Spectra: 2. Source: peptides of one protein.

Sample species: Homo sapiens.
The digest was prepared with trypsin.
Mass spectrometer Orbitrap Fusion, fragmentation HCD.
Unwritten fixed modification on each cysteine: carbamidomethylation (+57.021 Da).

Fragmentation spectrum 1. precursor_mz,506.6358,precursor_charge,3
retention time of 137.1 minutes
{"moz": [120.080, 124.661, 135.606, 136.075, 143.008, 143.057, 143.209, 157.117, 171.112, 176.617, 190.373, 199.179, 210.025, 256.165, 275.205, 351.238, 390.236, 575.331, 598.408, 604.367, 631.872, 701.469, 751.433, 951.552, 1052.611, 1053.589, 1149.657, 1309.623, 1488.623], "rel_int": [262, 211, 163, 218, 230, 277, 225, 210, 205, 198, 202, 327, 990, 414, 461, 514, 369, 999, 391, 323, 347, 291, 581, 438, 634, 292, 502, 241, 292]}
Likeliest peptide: AAILPTSIFLTN[Deamidated]KK (prob. 98%)
Fragment annotation: y2 = 275.205, y3 = 390.236, y5 = 604.367, y6 = 751.433, y8 = 951.552, y9 = 1052.611, y10 = 1149.657, y10^2 = 575.331, y11^2 = 631.872, b3 = 256.165, b4-H2O = 351.238, imm. F = 120.080

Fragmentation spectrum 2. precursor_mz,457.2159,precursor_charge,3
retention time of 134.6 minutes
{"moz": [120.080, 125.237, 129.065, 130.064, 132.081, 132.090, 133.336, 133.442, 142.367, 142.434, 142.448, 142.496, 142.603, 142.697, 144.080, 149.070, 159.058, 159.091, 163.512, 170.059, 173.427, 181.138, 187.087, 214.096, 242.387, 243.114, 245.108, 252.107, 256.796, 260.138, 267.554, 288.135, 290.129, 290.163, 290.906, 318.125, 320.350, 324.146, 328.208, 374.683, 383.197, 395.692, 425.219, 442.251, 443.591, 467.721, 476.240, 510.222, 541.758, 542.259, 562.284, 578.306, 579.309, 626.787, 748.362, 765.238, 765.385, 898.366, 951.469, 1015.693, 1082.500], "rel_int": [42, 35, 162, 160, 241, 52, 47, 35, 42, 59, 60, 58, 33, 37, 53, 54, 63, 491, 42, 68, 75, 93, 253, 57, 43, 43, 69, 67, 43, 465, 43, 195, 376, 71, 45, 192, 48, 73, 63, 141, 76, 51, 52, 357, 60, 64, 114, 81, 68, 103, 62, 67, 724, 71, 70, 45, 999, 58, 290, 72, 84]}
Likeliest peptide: TWMWWHNFR[Label:13C(6)] (prob. 99%)
Fragment annotation: y1 = 181.138, y2 = 328.208, y3 = 442.251, y4 = 579.309, y4^2 = 290.163, y5 = 765.385, y5^2 = 383.197, y6 = 951.469, y6^2 = 476.240, y7 = 1082.500, y7^2 = 541.758, b2 = 288.135, y3-NH3 = 425.219, y4-NH3 = 562.284, y5-NH3 = 748.362, y5-NH3^2 = 374.683, y6-NH3^2 = 467.721, a2 = 260.138, internal HN = 252.107, internal WM = 318.125, internal WH = 324.146, internal WWH = 510.222, imm. F = 120.080, imm. W = 159.091

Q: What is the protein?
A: Protein arginine N-methyltransferase 5 (PRMT5, O14744).

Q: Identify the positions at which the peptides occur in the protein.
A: TWMWWHNFR (185-193), AAILPTSIFLTNKK (228-241).

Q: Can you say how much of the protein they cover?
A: 4% of the protein: 23 of 637 residues.